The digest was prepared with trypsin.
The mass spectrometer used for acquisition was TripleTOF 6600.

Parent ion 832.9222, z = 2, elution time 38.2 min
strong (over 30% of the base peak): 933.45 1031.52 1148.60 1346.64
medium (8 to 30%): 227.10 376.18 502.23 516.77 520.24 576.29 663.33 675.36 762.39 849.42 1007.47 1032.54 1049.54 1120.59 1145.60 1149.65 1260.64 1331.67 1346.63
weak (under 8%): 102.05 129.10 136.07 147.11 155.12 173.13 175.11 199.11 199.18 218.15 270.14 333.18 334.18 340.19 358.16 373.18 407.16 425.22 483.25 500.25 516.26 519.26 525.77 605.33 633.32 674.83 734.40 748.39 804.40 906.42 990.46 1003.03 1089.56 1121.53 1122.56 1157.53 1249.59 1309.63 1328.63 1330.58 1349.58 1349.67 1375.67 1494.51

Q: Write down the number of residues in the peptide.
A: Its length is 16 residues.

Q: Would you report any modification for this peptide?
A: The answer is no.

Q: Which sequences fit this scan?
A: LGYADLVEEVSIGDGK - very strong

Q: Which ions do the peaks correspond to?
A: 136.07 [immonium Y], 147.11 [y1], 334.18 [b3], 358.16 [VEE internal], 376.18 [y4], 502.23 [b5-H2O], 520.24 [b5], 576.29 [y6], 633.32 [b6], 675.36 [y7], 804.40 [y8], 933.45 [y9], 990.46 [b9], 1032.54 [y10], 1089.56 [b10], 1145.60 [y11], 1260.64 [y12], 1331.67 [y13]
Another precursor seems to contribute: RSQQYVSLSVPELTQQMWDAK (3+), giving 519.26 [y4], 762.39 [b6], 849.42 [b7], 906.42 [y7], 1049.54 [b9], 1148.60 [b10], 1249.59 [y10], 1346.64 [y11]